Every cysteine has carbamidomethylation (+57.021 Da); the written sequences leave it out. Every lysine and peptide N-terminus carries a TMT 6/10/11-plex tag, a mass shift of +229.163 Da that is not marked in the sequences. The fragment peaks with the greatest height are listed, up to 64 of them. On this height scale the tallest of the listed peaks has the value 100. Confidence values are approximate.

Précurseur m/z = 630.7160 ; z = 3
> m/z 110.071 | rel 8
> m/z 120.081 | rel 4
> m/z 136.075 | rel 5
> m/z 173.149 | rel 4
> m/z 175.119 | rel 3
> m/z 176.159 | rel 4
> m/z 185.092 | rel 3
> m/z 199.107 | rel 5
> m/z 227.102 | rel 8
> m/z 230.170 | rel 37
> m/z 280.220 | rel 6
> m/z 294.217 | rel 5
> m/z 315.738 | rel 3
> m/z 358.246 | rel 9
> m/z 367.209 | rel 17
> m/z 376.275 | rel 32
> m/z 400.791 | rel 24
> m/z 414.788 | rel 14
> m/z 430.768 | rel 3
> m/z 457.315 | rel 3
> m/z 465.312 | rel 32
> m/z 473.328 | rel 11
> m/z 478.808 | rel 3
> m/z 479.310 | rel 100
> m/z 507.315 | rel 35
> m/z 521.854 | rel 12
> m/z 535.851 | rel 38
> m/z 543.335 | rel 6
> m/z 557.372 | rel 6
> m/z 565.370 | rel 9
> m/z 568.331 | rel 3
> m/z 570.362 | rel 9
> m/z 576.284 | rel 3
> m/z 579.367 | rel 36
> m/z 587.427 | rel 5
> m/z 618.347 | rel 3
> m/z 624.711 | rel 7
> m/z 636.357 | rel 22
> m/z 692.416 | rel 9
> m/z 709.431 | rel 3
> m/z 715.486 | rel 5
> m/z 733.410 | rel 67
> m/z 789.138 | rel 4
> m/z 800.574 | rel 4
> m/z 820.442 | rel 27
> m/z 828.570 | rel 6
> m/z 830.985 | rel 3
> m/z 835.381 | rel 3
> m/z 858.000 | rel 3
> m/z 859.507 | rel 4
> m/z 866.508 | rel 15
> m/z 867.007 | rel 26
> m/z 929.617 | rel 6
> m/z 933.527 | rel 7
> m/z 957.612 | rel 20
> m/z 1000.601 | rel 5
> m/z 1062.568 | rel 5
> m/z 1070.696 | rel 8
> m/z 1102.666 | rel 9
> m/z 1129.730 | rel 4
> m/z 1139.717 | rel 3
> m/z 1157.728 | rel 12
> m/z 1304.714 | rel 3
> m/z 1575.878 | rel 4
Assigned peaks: 185.09 (int. SP) | 199.11 (int. PE-CO) | 227.10 (int. PE) | 230.17 (cleaved tag) | 294.22 (b1++) | 358.25 (b3++) | 367.21 (y4++) | 376.28 (y1) | 414.79 (b4++) | 479.31 (b5++) | 507.32 (y2) | 535.85 (b6++) | 570.36 (b7-H2O++) | 579.37 (b7++) | 587.43 (b1) | 618.35 (y3-H2O) | 624.71 (precursor-H2O+++) | 636.36 (y3) | 692.42 (b9++) | 715.49 (b3) | 733.41 (y4) | 800.57 (a4) | 820.44 (y5) | 828.57 (b4) | 929.62 (a5) | 933.53 (y6) | 957.61 (b5) | 1062.57 (y7) | 1070.70 (b6) | 1129.73 (a7) | 1139.72 (b7-H2O) | 1157.73 (b7)
Candidate: KAGLELSPEMK (0.99)
Modifications: only the fixed ones
Elemental formula: C76[13C]12H151N16[15N]3O23S
Monoisotopic mass: 1889.1265 Da
Precursor error: -0.2 ppm
Intensity explained: 71%
Bonds covered: 9 of 10
Source protein: Calbindin (Calb1, P12658)
Residues: 49-59
Measured neutral mass: 1889.126 Da

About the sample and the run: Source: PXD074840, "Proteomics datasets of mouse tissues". Sample organism: Mus musculus. The peptides result from digestion with trypsin. Mass spectrometer Orbitrap Exploris 240, fragmentation HCD.